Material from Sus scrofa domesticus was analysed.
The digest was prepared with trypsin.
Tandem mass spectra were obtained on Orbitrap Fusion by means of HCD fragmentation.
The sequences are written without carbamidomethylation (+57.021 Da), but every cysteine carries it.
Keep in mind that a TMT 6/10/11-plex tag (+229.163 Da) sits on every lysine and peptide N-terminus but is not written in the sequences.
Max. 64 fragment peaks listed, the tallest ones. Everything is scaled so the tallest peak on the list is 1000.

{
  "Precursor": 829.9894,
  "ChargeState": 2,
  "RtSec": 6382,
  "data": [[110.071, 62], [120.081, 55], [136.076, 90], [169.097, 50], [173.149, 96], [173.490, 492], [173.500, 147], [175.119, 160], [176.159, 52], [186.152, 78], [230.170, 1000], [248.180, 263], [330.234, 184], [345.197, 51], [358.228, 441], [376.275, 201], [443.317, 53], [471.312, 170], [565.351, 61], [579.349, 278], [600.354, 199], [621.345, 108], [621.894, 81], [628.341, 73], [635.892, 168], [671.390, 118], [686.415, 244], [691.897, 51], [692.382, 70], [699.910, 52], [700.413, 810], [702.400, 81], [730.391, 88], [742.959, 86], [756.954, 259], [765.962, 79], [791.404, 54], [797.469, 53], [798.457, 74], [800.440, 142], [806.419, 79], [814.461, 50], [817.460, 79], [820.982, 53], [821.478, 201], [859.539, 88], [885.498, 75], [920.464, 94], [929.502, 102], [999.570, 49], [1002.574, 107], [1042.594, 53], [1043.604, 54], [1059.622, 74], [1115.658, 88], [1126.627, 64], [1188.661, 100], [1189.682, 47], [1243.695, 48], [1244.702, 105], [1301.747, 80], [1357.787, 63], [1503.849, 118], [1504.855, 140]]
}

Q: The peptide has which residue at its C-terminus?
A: Glutamine, symbol Q.

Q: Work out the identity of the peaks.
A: 230.170 whole tag | 330.234 a1 | 358.228 b1 | 443.317 a2 | 471.312 b2 | 579.349 b6++ | 600.354 b3 | 635.892 b7++ | 671.390 b4 | 691.897 b8-NH3++ | 700.413 b8++ | 756.954 b9++ | 800.440 b5 | 820.982 precursor-H2O++ | 821.478 precursor-NH3++ | 859.539 y5 | 1042.594 y7-NH3 | 1043.604 y7-NH3 isotope | 1059.622 y7 | 1188.661 y8 | 1301.747 y9

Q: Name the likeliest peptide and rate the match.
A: QLEAEKLELQ 99%

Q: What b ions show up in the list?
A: b1, b2, b3, b4, b5, b6, b7, b8 and b9.

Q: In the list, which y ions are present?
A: y5, y7, y8 and y9.

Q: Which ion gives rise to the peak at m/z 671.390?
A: The signal at m/z 671.390 is annotated b4: the first 4 residues (QLEA), charge 1+.